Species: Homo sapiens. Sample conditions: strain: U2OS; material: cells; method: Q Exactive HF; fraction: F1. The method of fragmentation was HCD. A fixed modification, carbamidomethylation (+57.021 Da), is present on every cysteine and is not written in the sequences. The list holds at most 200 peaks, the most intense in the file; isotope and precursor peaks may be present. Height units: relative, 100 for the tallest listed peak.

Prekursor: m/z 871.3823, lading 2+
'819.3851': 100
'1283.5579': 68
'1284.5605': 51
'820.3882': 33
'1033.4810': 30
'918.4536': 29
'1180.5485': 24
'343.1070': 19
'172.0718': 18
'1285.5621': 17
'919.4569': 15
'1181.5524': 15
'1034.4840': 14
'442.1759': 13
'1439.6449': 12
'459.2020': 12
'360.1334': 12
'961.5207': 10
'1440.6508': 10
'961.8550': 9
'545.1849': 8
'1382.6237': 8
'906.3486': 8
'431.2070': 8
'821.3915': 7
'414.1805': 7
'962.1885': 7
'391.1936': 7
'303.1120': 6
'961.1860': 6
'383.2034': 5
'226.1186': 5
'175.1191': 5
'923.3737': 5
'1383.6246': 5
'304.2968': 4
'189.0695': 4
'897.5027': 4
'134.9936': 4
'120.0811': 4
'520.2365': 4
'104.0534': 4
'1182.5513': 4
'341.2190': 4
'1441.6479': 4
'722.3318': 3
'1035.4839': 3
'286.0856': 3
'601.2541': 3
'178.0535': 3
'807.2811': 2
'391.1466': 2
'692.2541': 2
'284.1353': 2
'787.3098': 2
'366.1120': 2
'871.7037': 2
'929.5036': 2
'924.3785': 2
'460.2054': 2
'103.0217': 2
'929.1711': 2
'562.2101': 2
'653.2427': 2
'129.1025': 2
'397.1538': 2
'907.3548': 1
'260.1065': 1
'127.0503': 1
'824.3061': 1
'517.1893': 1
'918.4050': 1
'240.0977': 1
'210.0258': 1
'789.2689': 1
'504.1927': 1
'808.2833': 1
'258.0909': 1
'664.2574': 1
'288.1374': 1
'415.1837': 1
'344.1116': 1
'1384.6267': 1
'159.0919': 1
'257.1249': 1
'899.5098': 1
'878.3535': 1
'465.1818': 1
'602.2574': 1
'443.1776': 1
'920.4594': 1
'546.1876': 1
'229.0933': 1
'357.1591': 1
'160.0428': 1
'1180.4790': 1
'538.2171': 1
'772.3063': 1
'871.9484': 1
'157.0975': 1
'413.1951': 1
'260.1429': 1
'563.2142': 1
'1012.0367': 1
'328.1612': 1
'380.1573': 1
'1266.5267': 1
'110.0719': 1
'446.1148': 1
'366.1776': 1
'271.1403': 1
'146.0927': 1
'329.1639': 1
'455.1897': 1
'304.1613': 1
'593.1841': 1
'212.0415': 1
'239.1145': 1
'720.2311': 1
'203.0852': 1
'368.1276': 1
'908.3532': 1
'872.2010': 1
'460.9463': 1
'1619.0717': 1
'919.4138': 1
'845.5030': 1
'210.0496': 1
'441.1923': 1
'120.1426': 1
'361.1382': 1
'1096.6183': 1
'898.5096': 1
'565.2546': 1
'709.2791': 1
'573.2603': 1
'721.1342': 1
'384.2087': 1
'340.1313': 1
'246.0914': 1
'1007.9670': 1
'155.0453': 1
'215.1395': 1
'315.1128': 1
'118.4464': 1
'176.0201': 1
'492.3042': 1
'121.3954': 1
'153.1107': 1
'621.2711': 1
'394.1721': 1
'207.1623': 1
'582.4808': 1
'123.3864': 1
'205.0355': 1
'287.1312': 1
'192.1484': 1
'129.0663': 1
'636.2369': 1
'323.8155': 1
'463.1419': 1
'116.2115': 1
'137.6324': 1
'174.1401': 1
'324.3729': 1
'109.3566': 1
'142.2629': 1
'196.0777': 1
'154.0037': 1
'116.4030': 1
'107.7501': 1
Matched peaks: y(1) (175.12) | y(2) (304.16) | y(3) (391.19) | y(4) (520.24) | y(6) (722.33) | y(7) (819.39) | y(8) (918.45) | y(9) (1033.48) | y(10) (1180.55) | y(12) (1439.64) | b(2) (246.09) | b(3) (303.11) | b(5) (562.21) | b(6) (709.28) | b(7) (824.31) | b(8) (923.37) | b(3)-NH3 (286.09) | b(5)-NH3 (545.18) | b(6)-NH3 (692.25) | b(7)-NH3 (807.28) | b(8)-NH3 (906.35) | internal GV-CO (129.10) | internal GV (157.10) | internal MG (189.07) | internal VC (260.11) | internal MGV (288.14) | Imm-M (104.05) | Imm-F (120.08) | b(5)-NH3 M+1 (546.19) | b(5) M+1 (563.21) | b(7)-NH3 M+1 (808.28) | y(7) M+1 (820.39) | y(7) M+2 (821.39) | b(8)-NH3 M+1 (907.35) | b(8)-NH3 M+2 (908.35) | y(8) M+1 (919.46) | y(8) M+2 (920.46) | b(8) M+1 (924.38) | y(9) M+1 (1034.48) | y(9) M+2 (1035.48) | y(10) M+1 (1181.55) | y(10) M+2 (1182.55) | y(12) M+1 (1440.65) | y(12) M+2 (1441.65)
Interpretation: NMGVCFDVPTTESER
P(correct): 0.90
Not ruled out: NGMVCFDVPTTESER (confidence 0.05)
These differ by one swap of neighbours.
Formula: C71H112N20O27S2 | Precursor mass error: +3.1 ppm | Explained intensity: 48% | Source protein: ATP-dependent RNA helicase DDX50 (DDX50, Q9BQ39) | Residues: 629-643 | Measured neutral mass: 1740.750 Da